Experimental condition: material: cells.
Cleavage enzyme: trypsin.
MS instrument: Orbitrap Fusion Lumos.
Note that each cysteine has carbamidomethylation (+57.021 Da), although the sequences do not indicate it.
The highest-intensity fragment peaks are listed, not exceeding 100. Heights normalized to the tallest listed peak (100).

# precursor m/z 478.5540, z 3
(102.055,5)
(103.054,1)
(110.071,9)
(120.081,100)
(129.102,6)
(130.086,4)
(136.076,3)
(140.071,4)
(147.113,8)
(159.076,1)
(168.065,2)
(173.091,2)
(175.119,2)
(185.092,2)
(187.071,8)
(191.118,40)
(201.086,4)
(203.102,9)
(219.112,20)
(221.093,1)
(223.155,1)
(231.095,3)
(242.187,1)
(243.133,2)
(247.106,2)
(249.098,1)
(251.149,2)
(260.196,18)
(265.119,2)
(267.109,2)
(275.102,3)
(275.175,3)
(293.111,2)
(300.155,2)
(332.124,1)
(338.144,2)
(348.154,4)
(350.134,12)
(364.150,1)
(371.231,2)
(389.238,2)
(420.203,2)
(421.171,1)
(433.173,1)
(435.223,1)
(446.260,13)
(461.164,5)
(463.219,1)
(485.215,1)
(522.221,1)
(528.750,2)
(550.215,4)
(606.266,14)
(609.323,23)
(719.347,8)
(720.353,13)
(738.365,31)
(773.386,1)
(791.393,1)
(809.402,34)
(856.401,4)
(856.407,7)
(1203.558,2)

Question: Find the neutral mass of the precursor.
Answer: Multiplying (m/z − 1.00728) by 3 gives a neutral mass of 1432.640 Da.

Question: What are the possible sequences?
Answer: TEFAEHLGEMNR
Reliability: 99%

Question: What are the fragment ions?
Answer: Imm-E = 102.055 | Imm-H = 110.071 | Imm-F = 120.081 | y1 = 175.119 | a2 = 203.102 | b2 = 231.095 | internal LGE = 300.155 | internal AEH = 338.144 | internal EFA = 348.154 | y3 = 420.203 | internal FAEH = 485.215 | y9²⁺ = 528.750 | y5 = 606.266 | y6 = 719.347 | y7 = 856.407 | y10 = 1203.558

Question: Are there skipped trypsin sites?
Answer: There are none.

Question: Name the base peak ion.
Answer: m/z: 120.081 | Ion: Imm-F | Description: the immonium ion of phenylalanine

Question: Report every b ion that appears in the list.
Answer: b2.